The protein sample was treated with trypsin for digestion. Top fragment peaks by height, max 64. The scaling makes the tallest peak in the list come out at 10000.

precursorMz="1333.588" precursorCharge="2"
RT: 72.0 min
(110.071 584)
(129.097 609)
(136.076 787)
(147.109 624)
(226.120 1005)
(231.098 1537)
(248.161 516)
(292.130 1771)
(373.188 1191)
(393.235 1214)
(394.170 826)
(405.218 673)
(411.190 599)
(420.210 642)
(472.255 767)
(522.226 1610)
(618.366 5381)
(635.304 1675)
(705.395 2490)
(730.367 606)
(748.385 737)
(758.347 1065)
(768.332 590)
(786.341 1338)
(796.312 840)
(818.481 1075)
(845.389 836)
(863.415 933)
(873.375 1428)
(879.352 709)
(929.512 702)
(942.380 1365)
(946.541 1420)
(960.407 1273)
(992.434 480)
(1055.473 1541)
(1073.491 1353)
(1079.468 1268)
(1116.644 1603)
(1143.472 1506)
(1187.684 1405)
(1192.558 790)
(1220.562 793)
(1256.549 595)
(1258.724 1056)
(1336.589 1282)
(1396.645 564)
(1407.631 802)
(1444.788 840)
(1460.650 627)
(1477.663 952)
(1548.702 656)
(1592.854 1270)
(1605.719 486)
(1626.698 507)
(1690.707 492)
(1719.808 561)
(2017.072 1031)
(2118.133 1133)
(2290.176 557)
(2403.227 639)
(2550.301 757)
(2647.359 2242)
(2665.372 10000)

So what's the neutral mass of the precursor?
2665.161 Da = 2 × (m/z − 1.00728).

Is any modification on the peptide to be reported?
Yes: oxidation on M16 and oxidation on M18.

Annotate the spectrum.
b5+ at 635.304 | b4+ at 522.226 | b2+ at 231.098 | y10+ at 1143.472 | y10-CH4SO+ at 1079.468 | b7+ at 863.415 | y7+ at 796.312 | b7-H2O+ at 845.389 | y11-CH4SO+ at 1192.558 | imm Y at 136.076 | b6+ at 748.385 | y8-CH4SO+ at 879.352 | y4+ at 420.210 | y13+ at 1460.650 | b6-H2O+ at 730.367 | y11+ at 1256.549 | y13-CH4SO+ at 1396.645 | y2+ at 248.161 | y15-CH4SO+ at 1626.698 | y15+ at 1690.707 | y9-CH4SO+ at 992.434

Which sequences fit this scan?
TEYQLLDIDDGFLSLM(+15.99)NM(+15.99)DGDTK - 90%

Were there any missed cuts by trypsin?
No, none.

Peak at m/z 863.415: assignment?
That's b7+ at m/z 863.415, in other words the first 7 residues (TEYQLLD), charge 1+.

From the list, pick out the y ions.
y2, y4, y7, y10, y11, y13 and y15.

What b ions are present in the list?
b2, b4, b5, b6 and b7.